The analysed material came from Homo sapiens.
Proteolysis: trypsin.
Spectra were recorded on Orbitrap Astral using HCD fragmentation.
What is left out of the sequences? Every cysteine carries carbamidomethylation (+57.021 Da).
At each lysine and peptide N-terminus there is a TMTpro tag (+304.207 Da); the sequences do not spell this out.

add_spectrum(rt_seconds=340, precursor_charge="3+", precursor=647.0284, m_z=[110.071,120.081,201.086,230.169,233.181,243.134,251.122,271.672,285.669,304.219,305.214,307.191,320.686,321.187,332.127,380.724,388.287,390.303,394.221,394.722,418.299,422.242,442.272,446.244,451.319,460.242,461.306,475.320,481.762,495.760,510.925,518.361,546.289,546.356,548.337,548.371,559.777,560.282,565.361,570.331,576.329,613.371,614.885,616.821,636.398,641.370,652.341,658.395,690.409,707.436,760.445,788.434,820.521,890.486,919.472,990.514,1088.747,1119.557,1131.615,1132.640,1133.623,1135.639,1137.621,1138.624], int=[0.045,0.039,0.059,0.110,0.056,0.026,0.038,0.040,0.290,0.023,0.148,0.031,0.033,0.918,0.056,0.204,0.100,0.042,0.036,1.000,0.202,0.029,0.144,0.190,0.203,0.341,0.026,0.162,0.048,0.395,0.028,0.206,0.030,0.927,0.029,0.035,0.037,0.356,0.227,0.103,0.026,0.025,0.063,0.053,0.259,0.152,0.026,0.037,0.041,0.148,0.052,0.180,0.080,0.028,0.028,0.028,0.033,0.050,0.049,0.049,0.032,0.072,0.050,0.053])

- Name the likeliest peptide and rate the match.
  * HQAFMAELAANK (99%)

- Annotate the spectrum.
  110.071: H immonium, 120.081: F immonium, 201.086: int(AE), 243.134: int(EL), 285.669: b2^2+, 305.214: intact tag, 321.187: b3^2+, 332.127: int(MAE), 394.722: b4^2+, 442.272: b1, 451.319: y1, 460.242: b5^2+, 495.760: b6^2+, 548.337: y2-NH3, 560.282: b7^2+, 565.361: y2, 570.331: b2, 576.329: y8^2+, 613.371: a3, 616.821: b8^2+, 636.398: y3, 641.370: b3, 652.341: b9^2+, 690.409: y4-NH3, 707.436: y4, 760.445: a4, 788.434: b4, 820.521: y5, 919.472: b5, 990.514: b6, 1119.557: b7, 1133.623: y8-H2O